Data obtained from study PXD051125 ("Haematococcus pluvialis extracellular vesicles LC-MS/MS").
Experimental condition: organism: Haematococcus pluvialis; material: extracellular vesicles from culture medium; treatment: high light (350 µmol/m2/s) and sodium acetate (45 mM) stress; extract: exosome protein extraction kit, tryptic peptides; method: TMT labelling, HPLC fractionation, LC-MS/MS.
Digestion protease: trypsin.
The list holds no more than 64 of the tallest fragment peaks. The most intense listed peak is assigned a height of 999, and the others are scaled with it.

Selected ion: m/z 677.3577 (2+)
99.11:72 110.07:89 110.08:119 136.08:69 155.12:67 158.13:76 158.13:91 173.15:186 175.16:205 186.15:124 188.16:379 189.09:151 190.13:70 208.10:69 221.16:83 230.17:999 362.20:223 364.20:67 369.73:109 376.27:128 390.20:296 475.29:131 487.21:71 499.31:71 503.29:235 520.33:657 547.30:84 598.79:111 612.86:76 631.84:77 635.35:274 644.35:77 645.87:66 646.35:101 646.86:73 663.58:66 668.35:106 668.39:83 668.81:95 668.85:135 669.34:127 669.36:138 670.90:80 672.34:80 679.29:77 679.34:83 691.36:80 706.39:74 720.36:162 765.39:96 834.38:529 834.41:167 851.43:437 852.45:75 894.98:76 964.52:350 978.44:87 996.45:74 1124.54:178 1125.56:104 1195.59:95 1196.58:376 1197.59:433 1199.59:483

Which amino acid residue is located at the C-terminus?
Lysine, K.

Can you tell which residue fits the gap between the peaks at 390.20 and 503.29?
With a residue mass of 113.08, leucine or isoleucine (L/I) matches the gap of 113.09.

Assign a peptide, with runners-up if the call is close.
1) [+229.1629]-C[+57.0215]ISEDGSK[+229.1629] - high

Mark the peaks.
whole tag	230.17
a1	362.20
y1	376.27
b1	390.20
a2	475.29
b2	503.29
y3	520.33
y4	635.35
prec-18^2+	668.35
prec-17^2+	668.85
b5	834.38
y6-17	834.41
y6	851.43
y7	964.52
b7	978.44

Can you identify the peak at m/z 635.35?
The peak at m/z 635.35 is assigned to y4, which represents the last 4 residues (DGSK), charge 1+.

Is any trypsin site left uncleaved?
Zero missed sites.

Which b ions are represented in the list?
b1, b2, b5 and b7.